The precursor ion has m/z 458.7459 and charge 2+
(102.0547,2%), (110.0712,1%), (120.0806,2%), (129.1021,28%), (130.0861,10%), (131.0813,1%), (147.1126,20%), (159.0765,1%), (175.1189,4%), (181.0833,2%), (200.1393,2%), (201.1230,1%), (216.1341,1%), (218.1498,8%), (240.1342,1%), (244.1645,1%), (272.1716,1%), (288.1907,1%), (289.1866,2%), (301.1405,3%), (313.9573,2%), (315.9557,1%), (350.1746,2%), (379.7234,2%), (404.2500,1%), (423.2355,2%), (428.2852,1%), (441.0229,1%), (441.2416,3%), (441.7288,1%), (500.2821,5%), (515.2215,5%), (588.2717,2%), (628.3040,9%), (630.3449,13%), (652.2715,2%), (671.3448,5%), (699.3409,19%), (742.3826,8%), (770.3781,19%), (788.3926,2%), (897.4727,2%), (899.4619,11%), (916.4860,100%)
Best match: NRDELAAK
Confidence: more likely than not
Other contenders: none
Precursor neutral mass: 915.477 Da
Marked peaks: 147.1126 = y_1 | 218.1498 = y_2 | 289.1866 = y_3 | 515.2215 = b_4 | 628.3040 = b_5 | 699.3409 = b_6 | 350.1746 = b_6^2 | 770.3781 = b_7 | 129.1021 = y_1-18 | 130.0861 = y_1-17 | 200.1393 = y_2-18 | 201.1230 = y_2-17 | 671.3448 = a_6 | 742.3826 = a_7 | 916.4860 = parent | 102.0547 = imm. E

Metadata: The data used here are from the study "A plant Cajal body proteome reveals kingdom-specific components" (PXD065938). Organism of origin: Nicotiana benthamiana. Sample conditions: material: leaf nuclear fractions and isolated Cajal bodies; extract: fluorescence-activated sorted nuclei and particles, crosslink reversed; method: label-free, Orbitrap Exploris 480, top20 HCD; pooled peak list. The digesting enzyme was trypsin. Multiply charged fragments may be listed at their singly charged m/z, since the data were charge-deconvoluted.